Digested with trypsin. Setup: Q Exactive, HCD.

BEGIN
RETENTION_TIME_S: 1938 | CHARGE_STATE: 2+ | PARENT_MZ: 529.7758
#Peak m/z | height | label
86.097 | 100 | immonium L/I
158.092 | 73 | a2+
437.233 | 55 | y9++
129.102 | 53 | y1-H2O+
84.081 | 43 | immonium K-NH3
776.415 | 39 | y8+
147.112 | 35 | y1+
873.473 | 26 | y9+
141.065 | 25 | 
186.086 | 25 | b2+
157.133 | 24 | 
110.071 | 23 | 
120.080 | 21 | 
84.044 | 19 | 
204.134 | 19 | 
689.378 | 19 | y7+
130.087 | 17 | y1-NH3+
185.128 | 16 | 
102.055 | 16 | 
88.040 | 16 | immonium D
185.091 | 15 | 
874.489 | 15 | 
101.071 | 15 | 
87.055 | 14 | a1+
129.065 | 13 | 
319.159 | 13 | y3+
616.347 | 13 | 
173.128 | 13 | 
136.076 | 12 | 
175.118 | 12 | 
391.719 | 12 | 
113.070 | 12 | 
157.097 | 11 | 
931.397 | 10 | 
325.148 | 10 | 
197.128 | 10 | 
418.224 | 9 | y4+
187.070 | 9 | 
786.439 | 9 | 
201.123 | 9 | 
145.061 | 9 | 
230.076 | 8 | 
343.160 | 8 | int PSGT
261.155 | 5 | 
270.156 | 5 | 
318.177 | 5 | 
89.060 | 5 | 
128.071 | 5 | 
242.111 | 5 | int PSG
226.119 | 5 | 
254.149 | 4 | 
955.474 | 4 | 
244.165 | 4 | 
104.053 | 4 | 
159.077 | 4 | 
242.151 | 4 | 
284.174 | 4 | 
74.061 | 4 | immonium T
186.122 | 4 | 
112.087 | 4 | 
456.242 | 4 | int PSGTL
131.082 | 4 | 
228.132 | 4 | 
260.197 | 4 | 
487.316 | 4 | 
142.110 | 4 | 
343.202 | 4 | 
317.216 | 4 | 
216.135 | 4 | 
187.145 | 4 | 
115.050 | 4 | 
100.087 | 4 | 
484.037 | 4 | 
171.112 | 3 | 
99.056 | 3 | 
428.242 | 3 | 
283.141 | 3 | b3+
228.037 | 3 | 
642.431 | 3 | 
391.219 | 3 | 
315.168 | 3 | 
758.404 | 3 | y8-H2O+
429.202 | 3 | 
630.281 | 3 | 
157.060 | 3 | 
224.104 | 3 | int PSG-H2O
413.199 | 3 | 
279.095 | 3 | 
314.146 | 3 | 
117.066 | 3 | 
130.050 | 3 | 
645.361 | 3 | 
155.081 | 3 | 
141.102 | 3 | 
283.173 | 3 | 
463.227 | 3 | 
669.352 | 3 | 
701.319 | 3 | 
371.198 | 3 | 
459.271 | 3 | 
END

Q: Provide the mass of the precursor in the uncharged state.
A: Subtract 1.00728 from the m/z and multiply the result by 2: 1057.537 Da.

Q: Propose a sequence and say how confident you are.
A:
1) NAPSGTLVGDK (near certain, 98%)

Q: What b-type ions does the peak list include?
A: b2 and b3.

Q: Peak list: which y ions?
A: y1, y3, y4, y7, y8 and y9.

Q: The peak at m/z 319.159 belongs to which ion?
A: The ion at m/z 319.159 is y3+, corresponding to the last 3 residues (GDK), charge 1+.